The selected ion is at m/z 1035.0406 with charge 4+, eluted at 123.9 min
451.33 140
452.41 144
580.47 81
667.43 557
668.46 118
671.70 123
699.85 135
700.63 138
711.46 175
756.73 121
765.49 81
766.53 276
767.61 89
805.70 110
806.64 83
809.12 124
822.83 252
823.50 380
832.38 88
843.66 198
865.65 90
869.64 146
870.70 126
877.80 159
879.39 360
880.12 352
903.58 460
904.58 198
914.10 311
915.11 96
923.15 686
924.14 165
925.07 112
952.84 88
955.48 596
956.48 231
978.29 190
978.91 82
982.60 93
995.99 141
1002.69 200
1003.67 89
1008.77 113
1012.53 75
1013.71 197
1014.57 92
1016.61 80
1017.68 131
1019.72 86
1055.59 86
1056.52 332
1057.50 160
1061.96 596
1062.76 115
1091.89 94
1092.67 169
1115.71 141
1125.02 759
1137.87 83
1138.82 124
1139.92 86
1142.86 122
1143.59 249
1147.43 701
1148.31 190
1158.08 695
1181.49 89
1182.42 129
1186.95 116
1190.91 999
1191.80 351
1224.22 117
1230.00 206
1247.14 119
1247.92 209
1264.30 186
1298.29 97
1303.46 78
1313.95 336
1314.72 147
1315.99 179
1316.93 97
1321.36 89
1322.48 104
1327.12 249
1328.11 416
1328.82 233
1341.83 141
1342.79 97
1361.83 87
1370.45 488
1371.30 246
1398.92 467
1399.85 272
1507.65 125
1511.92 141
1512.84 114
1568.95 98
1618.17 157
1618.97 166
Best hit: [+304.2071]-YQDEDTPPQEHISPQITNEVIGPELVHVSEK[+304.2071]
Confidence in the match: high
Modified residues: a TMTpro tag on the N-terminus and a TMTpro tag on K31
Chemical formula: C170[13C]14H288N42[15N]4O61
Monoisotopic mass: 4136.1199 Da
Share of listed intensity explained: 47%
Backbone bonds with an ion: 19 of 30
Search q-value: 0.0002
Taxon: Homo sapiens
Order not shown by the fragments: Y1-D3, E4-D5, P7-E10, H11-I12, P14-I16, N18-E19, P23-E24
Ion assignments:
  451.33 y(1)+
  580.47 y(2)+
  667.43 y(3)+
  766.53 y(4)+
  903.58 y(5)+
  452.41 y(5)++
  1002.69 y(6)+
  1115.71 y(7)+
  1341.83 y(9)+
  1511.92 y(11)+
  978.29 y(15)++
  1147.43 y(18)++
  1190.91 y(19)++
  1315.99 y(21)++
  1061.96 y(26)+++
  711.46 b(3)+
  955.48 b(5)+
  1056.52 b(6)+
  1507.65 b(10)+
  879.39 b(12)++
  923.15 b(13)++
  1142.86 b(17)++
  1264.30 b(19)++
  1313.95 b(20)++
  1370.45 b(21)++
  1398.92 y(10)+ or b(22)++
  668.46 y(3)+ isotope
  767.61 y(4)+ isotope
  904.58 y(5)+ isotope
  956.48 b(5)+ isotope
  1003.67 y(6)+ isotope
  1057.50 b(6)+ isotope
  1342.79 y(9)+ isotope
  1512.84 y(11)+ isotope

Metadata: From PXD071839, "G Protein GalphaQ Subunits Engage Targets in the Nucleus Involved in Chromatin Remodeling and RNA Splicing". Organism of origin: Homo sapiens. Conditions of this sample: strain: HEK293A; material: cells; extract: streptavidin pulldown of biotinylated proteins; multiplexed conditions: Galphaq(Q209L)-TurboID, Galphaq(wild type)-TurboID, TurboID-CaaX control. The protein sample was treated with trypsin for digestion. The peptide ions were fragmented by CID; the mass spectrometer was Orbitrap Fusion. Expect fragment mass errors of up to 0.5 m/z.